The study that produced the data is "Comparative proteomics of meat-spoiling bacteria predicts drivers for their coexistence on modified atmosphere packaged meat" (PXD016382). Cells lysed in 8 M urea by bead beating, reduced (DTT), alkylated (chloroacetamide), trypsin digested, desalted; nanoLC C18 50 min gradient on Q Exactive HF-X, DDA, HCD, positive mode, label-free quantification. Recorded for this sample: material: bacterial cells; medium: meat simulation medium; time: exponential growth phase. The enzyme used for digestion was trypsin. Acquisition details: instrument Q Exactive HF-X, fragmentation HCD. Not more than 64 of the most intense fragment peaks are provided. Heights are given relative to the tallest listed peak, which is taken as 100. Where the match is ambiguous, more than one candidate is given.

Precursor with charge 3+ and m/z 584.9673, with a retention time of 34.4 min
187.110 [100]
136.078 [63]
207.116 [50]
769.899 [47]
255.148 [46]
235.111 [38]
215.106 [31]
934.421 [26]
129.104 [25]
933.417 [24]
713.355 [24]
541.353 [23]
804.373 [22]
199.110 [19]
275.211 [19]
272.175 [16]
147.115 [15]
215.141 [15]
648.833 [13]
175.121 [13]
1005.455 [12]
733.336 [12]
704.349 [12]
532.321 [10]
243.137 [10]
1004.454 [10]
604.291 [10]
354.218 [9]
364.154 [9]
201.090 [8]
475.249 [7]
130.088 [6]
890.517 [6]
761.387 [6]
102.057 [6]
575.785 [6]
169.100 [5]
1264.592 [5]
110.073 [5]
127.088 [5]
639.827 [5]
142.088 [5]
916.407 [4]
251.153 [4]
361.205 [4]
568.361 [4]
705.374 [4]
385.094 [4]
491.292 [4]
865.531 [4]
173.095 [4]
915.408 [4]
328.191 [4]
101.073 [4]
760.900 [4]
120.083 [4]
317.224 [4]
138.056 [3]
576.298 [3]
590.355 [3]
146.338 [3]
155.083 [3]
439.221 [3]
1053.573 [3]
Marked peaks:
immonium E	102.057
y1-H2O	129.104
y1-NH3	130.088
immonium Y	136.078
y1	147.115
a2	187.110
b2	215.106
int(LE-CO)	215.141
int(LE)	243.137
y2	275.211
b3	328.191
b4-H2O	439.221
y4	491.292
y5	590.355
y11-H2O^2+	639.827
y11^2+	648.833
y12-H2O^2+	704.349
y12^2+	713.355
y13-H2O^2+	760.900
y13-NH3^2+	761.387
y13^2+	769.899
y9	1053.573
Possible peptides:
- DVLEENYGKDVTDKK (confidence 99%)
Chemical formula: C75H121N19O29
Theoretical neutral mass: 1751.8578 Da
Taxon: Carnobacterium divergens
Observed mass: 1751.880 Da
Residues the ladder does not order: D1-V2, E5-N6, Y7-D10, T12-D13
Likely co-fragmented peptide: YAEAEENWR/2 at m/z 584.26, with y1 175.121, b2 235.111, y2 361.205, b3 364.154, y3 475.249, y4 604.291, y5 733.336, y6 804.373, y7 933.417, y8 1004.454